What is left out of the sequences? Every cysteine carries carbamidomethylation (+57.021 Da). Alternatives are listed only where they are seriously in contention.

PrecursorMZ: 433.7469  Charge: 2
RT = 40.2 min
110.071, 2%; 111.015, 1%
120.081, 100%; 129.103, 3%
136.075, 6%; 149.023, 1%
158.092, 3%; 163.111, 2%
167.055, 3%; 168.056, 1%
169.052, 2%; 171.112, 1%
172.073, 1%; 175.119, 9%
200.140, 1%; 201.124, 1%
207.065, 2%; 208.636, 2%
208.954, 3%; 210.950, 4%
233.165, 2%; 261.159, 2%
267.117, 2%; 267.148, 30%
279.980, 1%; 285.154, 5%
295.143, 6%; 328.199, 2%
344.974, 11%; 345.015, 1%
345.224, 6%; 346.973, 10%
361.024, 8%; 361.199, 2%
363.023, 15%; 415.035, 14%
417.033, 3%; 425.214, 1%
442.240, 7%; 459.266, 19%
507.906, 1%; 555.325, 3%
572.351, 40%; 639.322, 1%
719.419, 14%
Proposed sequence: FFINGIR
Conf.: 99%
Runners-up: nothing close
Calculated monoisotopic mass: 865.4810 Da
Explained intensity: 70%
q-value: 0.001
Observed mass: 865.479 Da
Order not shown by the fragments: G5-I6
Interpreted peaks:
- y1, 175.12
- y3, 345.22
- y4, 459.27
- y5, 572.35
- y6, 719.42
- b2, 295.14
- y1-17, 158.09
- y3-17, 328.20
- y4-17, 442.24
- y5-17, 555.33
- a2, 267.15
- int GI, 171.11
- int NG, 172.07
- int FI-28, 233.17
- int FI, 261.16
- int ING, 285.15
- imm F, 120.08

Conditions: The digest was prepared with trypsin. Mass spectrometer Q Exactive, fragmentation HCD.